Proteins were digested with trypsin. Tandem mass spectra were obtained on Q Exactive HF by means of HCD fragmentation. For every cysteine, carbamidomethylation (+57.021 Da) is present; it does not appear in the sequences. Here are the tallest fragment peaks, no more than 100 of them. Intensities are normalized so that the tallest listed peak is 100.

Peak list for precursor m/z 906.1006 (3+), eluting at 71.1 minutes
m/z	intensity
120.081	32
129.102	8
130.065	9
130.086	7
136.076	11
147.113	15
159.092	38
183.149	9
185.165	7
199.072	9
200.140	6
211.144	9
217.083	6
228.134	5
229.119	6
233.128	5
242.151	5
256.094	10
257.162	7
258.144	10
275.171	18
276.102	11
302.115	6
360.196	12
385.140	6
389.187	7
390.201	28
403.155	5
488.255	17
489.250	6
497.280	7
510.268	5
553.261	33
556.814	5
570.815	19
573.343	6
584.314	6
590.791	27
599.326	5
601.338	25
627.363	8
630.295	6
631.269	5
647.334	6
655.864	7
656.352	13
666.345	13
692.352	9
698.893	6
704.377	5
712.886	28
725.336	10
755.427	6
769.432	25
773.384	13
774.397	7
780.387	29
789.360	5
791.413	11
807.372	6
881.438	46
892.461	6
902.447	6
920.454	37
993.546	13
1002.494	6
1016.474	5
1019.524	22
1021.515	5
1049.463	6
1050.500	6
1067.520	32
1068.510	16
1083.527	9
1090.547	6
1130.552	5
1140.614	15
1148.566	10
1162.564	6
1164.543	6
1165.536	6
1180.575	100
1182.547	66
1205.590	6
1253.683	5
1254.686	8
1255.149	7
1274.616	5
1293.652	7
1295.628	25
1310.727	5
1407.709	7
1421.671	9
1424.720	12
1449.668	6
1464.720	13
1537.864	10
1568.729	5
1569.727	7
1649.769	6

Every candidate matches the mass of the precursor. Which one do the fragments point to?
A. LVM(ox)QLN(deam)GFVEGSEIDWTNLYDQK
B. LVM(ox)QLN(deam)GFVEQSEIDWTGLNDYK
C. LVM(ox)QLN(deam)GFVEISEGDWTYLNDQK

Option A.

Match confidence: high
Assigned peaks: 1182.547: y9; 881.438: y7; 159.092: imm. W; 920.454: b8; 553.261: y4; 120.081: imm. F; 1067.520: y8; 780.387: y6; 390.201: y3; 601.338: b5; 1295.628: y10; 1019.524: b9; 275.171: y2; 488.255: b4; 147.113: y1; 666.345: y5; 773.384: b7; 360.196: b3; 136.076: imm. Y; 276.102: internal M(ox)Q; 258.144: y2-NH3; 1148.566: b10; 199.072: internal SE-H2O; 1421.671: b13; 129.102: y1-H2O; 130.086: y1-NH3; 389.187: internal M(ox)QL; 1569.727: y13 isotope; 185.165: a2; 257.162: y2-H2O; 1049.463: y18-H2O^2; 584.314: b5-NH3; 200.140: internal NL-CO; 902.447: b8-H2O; 573.343: a5; 229.119: internal LN(deam); 1205.590: b11; 1649.769: b15; 302.115: internal DW; 1002.494: b9-NH3; 217.083: internal SE; 1164.543: y9-H2O; 892.461: a8; 1050.500: y8-NH3; 1568.729: y13; 242.151: internal QL; 228.134: internal NL; 1274.616: b12-H2O; 1130.552: b10-H2O